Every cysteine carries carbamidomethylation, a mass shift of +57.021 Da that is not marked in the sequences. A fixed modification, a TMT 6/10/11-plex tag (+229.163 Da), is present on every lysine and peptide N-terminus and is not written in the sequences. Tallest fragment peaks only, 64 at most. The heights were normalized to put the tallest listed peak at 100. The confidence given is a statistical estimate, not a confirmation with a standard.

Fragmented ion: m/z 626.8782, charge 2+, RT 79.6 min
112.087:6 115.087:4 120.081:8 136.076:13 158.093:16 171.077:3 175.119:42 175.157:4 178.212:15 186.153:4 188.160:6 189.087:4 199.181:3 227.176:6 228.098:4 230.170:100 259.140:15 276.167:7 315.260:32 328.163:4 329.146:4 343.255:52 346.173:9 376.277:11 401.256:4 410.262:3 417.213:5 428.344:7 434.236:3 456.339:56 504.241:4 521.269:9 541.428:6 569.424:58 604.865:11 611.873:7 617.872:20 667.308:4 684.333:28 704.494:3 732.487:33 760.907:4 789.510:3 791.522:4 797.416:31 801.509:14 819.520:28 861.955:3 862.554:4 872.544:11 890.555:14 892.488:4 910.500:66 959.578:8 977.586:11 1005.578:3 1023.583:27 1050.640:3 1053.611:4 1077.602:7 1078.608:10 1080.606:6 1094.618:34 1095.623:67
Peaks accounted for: y1 (175.12), y2 (276.17), y4 (434.24), y5 (521.27), y6 (684.33), y7 (797.42), y8 (910.50), b1 (343.26), b2 (456.34), b3 (569.42), b4 (732.49), b5 (819.52), b6 (890.56), b7 (977.59), y1-NH3 (158.09), y2-NH3 (259.14), y3-NH3 (346.17), y4-NH3 (417.21), y5-NH3 (504.24), y6-NH3 (667.31), y8-H2O (892.49), b5-H2O (801.51), b6-H2O (872.54), b7-H2O (959.58), a1 (315.26), a2 (428.34), a3 (541.43), a4 (704.49), a5 (791.52), precursor-H2O 2+ (617.87), int ST-H2O (171.08), int ST (189.09), int LI-CO (199.18), int LI (227.18), imm R-NH3 (112.09), imm Y (136.08), whole tag (230.17)
Sequences that fit:
  LLIYSASTR	firm
Modifications: only the fixed ones; Elemental formula: C54[13C]4H98N13[15N]O16; Monoisotopic mass: 1251.7390 Da; Precursor error: +2.3 ppm; Order taken from the database: none

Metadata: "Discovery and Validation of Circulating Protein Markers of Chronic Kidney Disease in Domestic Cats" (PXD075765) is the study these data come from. The analysed material came from Felis catus. Digested with trypsin. The data come from Orbitrap Fusion Lumos.